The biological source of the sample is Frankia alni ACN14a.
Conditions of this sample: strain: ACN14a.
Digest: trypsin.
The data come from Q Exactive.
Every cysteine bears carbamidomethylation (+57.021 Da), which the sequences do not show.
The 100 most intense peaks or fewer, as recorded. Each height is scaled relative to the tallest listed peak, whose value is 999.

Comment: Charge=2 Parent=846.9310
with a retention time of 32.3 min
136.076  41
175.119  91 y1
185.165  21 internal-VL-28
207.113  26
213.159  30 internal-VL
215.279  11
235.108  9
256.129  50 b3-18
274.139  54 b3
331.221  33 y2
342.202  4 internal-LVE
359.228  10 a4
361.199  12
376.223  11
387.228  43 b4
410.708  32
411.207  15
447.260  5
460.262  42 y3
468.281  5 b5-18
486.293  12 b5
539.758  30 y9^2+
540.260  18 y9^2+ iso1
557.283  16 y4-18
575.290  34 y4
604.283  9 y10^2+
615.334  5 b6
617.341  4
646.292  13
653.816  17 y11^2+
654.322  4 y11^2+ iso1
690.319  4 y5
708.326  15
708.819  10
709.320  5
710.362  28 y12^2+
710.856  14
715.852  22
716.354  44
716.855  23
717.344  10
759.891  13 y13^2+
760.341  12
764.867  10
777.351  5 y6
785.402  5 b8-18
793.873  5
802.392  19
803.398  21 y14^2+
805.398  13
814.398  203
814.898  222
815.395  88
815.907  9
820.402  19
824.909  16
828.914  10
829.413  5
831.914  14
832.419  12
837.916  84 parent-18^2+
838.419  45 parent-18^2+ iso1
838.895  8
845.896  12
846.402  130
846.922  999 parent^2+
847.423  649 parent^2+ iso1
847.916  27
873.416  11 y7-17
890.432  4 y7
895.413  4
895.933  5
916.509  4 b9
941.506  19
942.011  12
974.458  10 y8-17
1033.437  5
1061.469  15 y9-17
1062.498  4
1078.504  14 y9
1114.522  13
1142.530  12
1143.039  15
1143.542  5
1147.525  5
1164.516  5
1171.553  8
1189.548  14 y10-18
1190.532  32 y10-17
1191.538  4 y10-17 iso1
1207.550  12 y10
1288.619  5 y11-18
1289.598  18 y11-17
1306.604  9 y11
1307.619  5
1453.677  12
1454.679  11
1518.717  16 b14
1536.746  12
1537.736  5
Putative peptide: SSVLVESTLSDDERR
Confidence: fairly confident
Modifications: none
Mass error: +8.8 ppm
Explained intensity: 66%
Backbone bonds with an ion: 13 of 14
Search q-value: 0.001
Organism: Frankia alni
Observed mass: 1691.847 Da